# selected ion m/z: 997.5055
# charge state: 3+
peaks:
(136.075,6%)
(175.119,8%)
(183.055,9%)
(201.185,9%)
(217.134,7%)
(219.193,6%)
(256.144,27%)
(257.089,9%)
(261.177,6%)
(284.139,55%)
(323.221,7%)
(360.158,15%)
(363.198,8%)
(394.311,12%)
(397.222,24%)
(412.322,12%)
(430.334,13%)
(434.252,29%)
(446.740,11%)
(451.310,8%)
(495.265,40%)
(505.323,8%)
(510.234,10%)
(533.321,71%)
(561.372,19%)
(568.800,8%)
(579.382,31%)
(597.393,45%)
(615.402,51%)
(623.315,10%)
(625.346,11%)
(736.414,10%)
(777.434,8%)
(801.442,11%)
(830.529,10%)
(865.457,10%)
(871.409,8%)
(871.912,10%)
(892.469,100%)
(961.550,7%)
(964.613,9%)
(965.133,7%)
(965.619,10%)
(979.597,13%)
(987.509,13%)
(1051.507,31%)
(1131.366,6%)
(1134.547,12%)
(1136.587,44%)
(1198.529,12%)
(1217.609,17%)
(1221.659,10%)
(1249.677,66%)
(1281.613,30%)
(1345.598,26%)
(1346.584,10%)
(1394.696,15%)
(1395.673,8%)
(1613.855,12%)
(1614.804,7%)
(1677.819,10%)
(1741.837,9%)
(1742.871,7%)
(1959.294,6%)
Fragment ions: {"y1": 175.119, "internal-PW-CO": 256.144, "internal-PW": 284.139, "y3": 363.198, "internal-LPW": 397.222, "b1": 434.252, "a2": 505.323, "y4": 510.234, "b2": 533.321, "y5": 623.315, "y6": 736.414, "b4": 777.434, "y7-CH4SO": 801.442, "y7": 865.457, "y14++": 871.409, "y14++ M+1": 871.912, "b5": 892.469, "y9-CH4SO": 987.509, "y9": 1051.507, "y10-CH4SO": 1134.547, "b7": 1136.587, "y10": 1198.529, "b8": 1249.677, "y11-CH4SO": 1281.613, "y11": 1345.598, "y12-CH4SO": 1394.696, "y14-CH4SO": 1677.819, "y14": 1741.837}
Sequence: [+304.2054]-EVPFDPFLPWIFM[+15.9949]GEEIIM[+15.9949]STR
Match probability: 99%
Could also be: none found
Modifications: an iTRAQ 8-plex tag on the N-terminus, oxidation on M13 and oxidation on M19
Calculated monoisotopic mass: 2989.4912 Da
Matched intensity: 59%
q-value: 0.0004
Species: Phaeodactylum tricornutum
Neutral mass: 2989.495 Da

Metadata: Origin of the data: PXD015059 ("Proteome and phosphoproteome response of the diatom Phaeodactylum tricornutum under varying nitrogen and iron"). The sample material stems from Phaeodactylum tricornutum. The sample: material: cells. Digestion of the proteins employed trypsin. Spectra were acquired on LTQ Orbitrap Velos.